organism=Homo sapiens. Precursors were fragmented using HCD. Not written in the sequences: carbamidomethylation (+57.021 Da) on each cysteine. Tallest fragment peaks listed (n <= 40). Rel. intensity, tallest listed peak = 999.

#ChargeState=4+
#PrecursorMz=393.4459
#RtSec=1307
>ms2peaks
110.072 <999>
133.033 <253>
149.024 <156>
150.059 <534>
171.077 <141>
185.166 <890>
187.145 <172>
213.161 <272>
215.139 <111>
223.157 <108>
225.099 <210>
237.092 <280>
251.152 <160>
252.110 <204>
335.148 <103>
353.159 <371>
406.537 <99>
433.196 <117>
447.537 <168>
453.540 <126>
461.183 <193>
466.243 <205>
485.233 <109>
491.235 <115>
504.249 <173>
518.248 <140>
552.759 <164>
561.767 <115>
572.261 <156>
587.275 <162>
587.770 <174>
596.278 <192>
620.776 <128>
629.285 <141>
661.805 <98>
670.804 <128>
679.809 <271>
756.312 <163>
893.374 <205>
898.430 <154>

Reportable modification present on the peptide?
No reportable modification.

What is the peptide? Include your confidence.
VLTNHIHTGHHSSM - near certain, 99%

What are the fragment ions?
{"H immonium": 110.072, "a2": 185.166, "y1": 150.059, "internal-TNH": 353.159, "y2": 237.092, "b2": 213.161, "y12²⁺": 679.809, "internal-HS": 225.099, "internal-LTNH": 466.243, "y8": 893.374, "internal-NH": 252.110, "y4": 461.183, "internal-LT-CO": 187.145, "y7": 756.312, "internal-HI": 251.152, "y10²⁺": 572.261, "y11²⁺": 629.285, "y11-NH3²⁺": 620.776, "y12-H2O²⁺": 670.804, "y12³⁺": 453.540, "internal-HTGH": 433.196, "y13³⁺": 491.235, "internal-LT": 215.139, "internal-HI-CO": 223.157, "internal-TNH-H2O": 335.148}

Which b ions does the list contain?
b2.

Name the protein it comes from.
Protein arginine N-methyltransferase 5 (PRMT5, O14744), residues 137 to 150.

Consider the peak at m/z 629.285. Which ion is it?
At m/z 629.285: y11²⁺, corresponding to the last 11 residues (NHIHTGHHSSM), charge 2+.

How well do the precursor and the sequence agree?
The mass error is +4.7 ppm, as the calculated m/z is 393.4440.